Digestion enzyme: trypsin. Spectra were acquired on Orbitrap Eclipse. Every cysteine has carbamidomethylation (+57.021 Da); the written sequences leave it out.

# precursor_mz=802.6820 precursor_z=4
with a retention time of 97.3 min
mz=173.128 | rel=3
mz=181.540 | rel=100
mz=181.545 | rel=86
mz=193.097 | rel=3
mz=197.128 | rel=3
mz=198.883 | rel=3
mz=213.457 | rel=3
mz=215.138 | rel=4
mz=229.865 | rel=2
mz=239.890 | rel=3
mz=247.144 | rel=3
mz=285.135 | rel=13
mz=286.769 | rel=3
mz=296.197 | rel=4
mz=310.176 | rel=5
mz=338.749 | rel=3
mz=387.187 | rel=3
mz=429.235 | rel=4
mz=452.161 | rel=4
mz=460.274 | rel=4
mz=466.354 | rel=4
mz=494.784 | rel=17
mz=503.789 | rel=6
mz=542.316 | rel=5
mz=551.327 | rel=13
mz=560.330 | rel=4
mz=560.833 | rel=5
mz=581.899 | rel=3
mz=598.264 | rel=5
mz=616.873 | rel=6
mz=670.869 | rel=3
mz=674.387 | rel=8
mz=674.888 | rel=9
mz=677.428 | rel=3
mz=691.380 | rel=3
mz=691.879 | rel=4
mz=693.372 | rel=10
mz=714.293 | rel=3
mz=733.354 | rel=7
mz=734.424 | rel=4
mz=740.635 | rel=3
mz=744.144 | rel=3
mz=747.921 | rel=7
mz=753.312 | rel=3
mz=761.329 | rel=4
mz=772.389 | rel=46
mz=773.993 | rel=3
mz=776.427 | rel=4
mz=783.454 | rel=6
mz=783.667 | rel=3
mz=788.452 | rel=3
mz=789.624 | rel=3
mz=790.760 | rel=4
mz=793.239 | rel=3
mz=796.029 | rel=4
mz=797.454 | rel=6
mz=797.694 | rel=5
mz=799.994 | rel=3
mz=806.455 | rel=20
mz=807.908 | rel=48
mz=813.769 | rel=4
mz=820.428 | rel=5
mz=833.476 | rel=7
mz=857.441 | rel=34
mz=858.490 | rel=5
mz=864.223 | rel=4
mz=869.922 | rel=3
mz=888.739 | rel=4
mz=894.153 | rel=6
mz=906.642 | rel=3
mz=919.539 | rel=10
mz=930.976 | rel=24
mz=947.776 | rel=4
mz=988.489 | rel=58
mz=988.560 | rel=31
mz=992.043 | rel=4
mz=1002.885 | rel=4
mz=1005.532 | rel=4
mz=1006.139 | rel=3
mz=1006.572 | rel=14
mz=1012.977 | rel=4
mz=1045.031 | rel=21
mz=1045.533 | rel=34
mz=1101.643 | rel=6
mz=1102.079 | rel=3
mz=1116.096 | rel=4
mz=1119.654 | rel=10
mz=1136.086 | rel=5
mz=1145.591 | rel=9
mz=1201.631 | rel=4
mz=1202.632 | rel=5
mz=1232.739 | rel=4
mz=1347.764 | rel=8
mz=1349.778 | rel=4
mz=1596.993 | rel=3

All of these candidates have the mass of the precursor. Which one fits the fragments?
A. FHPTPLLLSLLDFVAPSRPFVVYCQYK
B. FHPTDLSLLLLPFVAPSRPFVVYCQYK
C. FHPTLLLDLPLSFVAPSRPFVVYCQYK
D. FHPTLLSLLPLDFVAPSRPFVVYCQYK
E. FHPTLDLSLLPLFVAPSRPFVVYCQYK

Answer: A

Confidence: 0.99
Ions assigned:
int. FV 247.144
b2 285.135
y2 310.176
int. SLLD 429.235
int. YCQ 452.161
b8++ 460.274
b9-H2O++ 494.784
b9++ 503.789
b10-H2O++ 551.327
b10++ 560.330
b10++ M+1 560.833
y4 598.264
b11++ 616.873
b12++ 674.387
b12++ M+1 674.888
b6 693.372
b13++ 747.921
y5 761.329
y12++ 772.389
b7-H2O 788.452
b14++ 797.454
b7 806.455
y13++ 807.908
y14++ 857.441
b8 919.539
y15++ 930.976
y16++ 988.489
b9-H2O 988.560
b9 1006.572
y17++ 1045.031
y17++ M+1 1045.533
b10-H2O 1101.643
b10 1119.654
y19-H2O++ 1136.086
y20++ 1201.631
b11 1232.739
b12 1347.764